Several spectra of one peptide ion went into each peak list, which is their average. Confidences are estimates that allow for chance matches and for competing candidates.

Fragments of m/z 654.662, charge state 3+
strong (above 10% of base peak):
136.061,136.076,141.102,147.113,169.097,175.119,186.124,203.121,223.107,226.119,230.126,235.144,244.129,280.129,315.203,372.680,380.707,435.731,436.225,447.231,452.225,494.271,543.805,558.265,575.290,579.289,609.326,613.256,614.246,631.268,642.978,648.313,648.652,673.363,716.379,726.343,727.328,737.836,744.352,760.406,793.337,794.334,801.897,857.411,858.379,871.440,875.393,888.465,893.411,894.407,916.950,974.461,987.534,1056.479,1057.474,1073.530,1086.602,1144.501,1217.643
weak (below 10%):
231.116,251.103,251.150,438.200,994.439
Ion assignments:
175.119,y1
447.231,y4
575.290,y5
244.129,b2
631.268,b6
744.352,b7
372.680,b7²⁺
875.393,b8
438.200,b8²⁺
974.461,b9
1073.530,b10
558.265,y5-NH3
871.440,y7-H2O
436.225,y7-H2O²⁺
226.119,b2-H2O
613.256,b6-H2O
614.246,b6-NH3
726.343,b7-H2O
727.328,b7-NH3
648.652,prec-H2O³⁺
203.121,internal MV-CO
231.116,internal MV
Leading candidate: KDDGNTIMVVQK[+58.0055]QGNTR, probability 0.99
PTMs: carboxymethylation on K12 | Elemental formula: C79H136N26O30S | Calculated mass: 1960.9636 Da | Cleavages seen: 9 of 16 | Protein: Outer membrane lipoprotein SlyB (slyB, P0A905)

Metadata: The biological material was derived from Escherichia coli. MS/MS fragmentation: HCD.